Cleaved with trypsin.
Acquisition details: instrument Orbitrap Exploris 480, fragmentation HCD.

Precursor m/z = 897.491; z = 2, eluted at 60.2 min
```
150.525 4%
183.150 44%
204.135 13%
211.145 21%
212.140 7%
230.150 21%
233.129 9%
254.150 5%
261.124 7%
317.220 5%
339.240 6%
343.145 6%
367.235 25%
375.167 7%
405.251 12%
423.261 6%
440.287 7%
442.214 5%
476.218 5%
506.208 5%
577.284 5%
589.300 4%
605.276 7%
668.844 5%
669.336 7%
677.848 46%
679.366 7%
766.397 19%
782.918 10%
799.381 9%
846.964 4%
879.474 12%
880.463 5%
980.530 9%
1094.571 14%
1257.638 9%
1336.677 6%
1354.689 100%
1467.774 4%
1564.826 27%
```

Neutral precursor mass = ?
1792.967 Da, i.e. (m/z − 1.00728) × 2.

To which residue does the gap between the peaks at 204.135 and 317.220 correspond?
gap=113.085; residue=leucine or isoleucine (L/I); residue mass=113.084

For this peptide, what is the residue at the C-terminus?
Lysine, written K.

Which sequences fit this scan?
TKPIPYNTLSSTSSLGK - firm

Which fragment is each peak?
204.14: y2, 317.22: y3, 679.37: y7, 766.40: y8, 879.47: y9, 980.53: y10, 1094.57: y11, 1257.64: y12, 1354.69: y13, 677.85: y13²⁺, 1467.77: y14, 1564.83: y15, 782.92: y15²⁺, 846.96: y16²⁺, 230.15: b2, 440.29: b4, 1336.68: y13-H2O, 668.84: y13-H2O²⁺, 669.34: y13-NH3²⁺, 212.14: b2-H2O, 423.26: b4-NH3, 183.15: internal PI-CO, 211.15: internal PI, 233.13: internal PY-CO, 261.12: internal PY, 339.24: internal KPI, 375.17: internal PYN, 476.22: internal PYNT, 589.30: internal PYNTL